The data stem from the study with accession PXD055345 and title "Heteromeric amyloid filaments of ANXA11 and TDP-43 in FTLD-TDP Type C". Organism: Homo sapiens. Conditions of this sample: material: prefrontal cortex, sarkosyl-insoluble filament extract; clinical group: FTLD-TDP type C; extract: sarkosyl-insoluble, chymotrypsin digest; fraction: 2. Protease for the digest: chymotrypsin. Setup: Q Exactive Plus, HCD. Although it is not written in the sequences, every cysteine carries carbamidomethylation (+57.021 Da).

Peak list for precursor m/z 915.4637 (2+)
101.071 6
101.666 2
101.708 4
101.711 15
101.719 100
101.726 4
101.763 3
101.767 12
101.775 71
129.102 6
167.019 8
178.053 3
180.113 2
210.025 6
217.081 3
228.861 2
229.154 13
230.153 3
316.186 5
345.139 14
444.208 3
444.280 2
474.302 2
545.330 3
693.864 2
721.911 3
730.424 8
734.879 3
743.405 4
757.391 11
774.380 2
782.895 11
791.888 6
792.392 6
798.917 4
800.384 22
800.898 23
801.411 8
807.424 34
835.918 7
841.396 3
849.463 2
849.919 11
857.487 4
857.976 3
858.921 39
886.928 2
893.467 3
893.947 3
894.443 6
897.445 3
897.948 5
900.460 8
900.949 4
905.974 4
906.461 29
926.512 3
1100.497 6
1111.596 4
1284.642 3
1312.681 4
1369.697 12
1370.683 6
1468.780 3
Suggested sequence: SEQVGGGSGGAGRGGAASRVL
Assignment confidence: 0.90
Alternatives: none in contention
Elemental formula: C72H124N28O28
Mass error: -0.6 ppm
Explained intensity: 30%
Bonds covered: 8 of 20
Measured neutral mass: 1828.913 Da
Ions assigned:
474.302	y_4
545.330	y_5
730.424	y_8
693.864	y_17^2
743.405	y_18^2
807.424	y_19^2
217.081	b_2
345.139	b_3
444.208	b_4
1100.497	b_13
800.384	b_19^2
849.919	b_20^2
926.512	y_10-NH3
1111.596	y_13-NH3
1312.681	y_16-NH3
1369.697	y_17-NH3
1468.780	y_18-NH3
734.879	y_18-NH3^2
798.917	y_19-NH3^2
841.396	b_20-NH3^2
906.461	precursor-H2O^2
101.071	Q immonium